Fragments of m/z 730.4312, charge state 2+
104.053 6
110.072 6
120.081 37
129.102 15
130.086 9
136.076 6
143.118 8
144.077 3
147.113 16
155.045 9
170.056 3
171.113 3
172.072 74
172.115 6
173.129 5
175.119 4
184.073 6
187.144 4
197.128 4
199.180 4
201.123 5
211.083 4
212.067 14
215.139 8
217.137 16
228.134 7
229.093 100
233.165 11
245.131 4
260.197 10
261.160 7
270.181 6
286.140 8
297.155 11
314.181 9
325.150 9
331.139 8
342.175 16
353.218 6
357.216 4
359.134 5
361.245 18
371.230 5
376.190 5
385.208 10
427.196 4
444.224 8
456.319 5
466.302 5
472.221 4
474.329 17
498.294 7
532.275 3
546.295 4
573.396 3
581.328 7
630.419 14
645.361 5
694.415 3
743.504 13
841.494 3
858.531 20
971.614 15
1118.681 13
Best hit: NGGLFIDLGVLTLK - 99%
Monoisotopic mass: 1458.8446 Da | Precursor error: +2.2 ppm | Share of listed intensity explained: 77% | Cleavages seen: 12 of 13 | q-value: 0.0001 | Source protein: DUF1688-domain-containing protein (NCU01240, V5IMX0) | Order not shown by the fragments: N1-G2
Peak identities: y(1) +K at 147.113, y(2) +L at 260.197, y(3) +T at 361.245, y(4) +L at 474.329, y(5) +V at 573.396, y(6) +G at 630.419, y(7) +L at 743.504, y(8) +D at 858.531, y(9) +I at 971.614, y(10) +F at 1118.681, b(2) +NG at 172.072, b(3) +G at 229.093, b(4) +L at 342.175, y(1)-H2O at 129.102, y(1)-NH3 at 130.086, y(4)-H2O at 456.319, b(2)-NH3 at 155.045, b(3)-H2O at 211.083, b(3)-NH3 at 212.067, b(4)-NH3 at 325.150, b(5)-NH3 at 472.221, a(2) at 144.077, a(4) at 314.181, int. GL-CO at 143.118, int. GL at 171.113, int. LT-CO at 187.144, int. LT-H2O at 197.128, int. LT at 215.139, int. GGL at 228.134, int. LF-CO at 233.165, int. LF at 261.160, int. LGV at 270.181, int. DLG at 286.140, int. GVLT at 371.230, int. FID at 376.190, int. DLGV at 385.208, F immonium at 120.081

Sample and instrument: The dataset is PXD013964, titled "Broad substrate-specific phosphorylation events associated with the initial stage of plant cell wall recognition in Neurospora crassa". Species of origin: Neurospora crassa. Sample details: strain: FGSC 2489; genotype: wild type; medium: Vogel's salts, pre-grown on 2% sucrose; treatment: glucomannodextrins; dose: 2 mM; time: 2 minute. Peptides were produced with trypsin as the protease. Instrument used: Q Exactive.